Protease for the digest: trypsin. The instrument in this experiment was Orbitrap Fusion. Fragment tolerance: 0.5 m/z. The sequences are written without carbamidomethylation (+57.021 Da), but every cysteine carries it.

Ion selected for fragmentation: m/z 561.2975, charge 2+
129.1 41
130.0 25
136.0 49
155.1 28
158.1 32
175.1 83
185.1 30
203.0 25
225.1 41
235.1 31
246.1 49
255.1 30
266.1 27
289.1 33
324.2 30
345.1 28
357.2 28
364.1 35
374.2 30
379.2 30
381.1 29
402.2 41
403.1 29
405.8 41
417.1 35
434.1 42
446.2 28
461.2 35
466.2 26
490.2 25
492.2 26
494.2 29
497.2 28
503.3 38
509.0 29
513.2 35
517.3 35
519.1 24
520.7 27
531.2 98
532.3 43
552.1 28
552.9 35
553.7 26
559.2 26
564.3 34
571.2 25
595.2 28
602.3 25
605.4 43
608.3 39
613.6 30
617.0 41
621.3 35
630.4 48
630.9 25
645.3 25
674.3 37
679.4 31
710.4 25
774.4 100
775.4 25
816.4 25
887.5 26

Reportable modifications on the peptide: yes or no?
Yes, this peptide has oxidation on M1.

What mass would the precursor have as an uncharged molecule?
Take the m/z, subtract 1.00728, multiply what remains by 2, and you get 1120.580 Da.

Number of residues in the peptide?
It contains 11 residues.

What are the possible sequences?
M(ox)SLGAESLAVK
P(correct): 0.95

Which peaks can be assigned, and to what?
246.1: y2, 517.3: y5, 774.4: y8, 887.5: y9, 235.1: b2, 605.4: b6, 129.1: y1-H2O, 552.1: p-H2O^2, 775.4: y8 iso1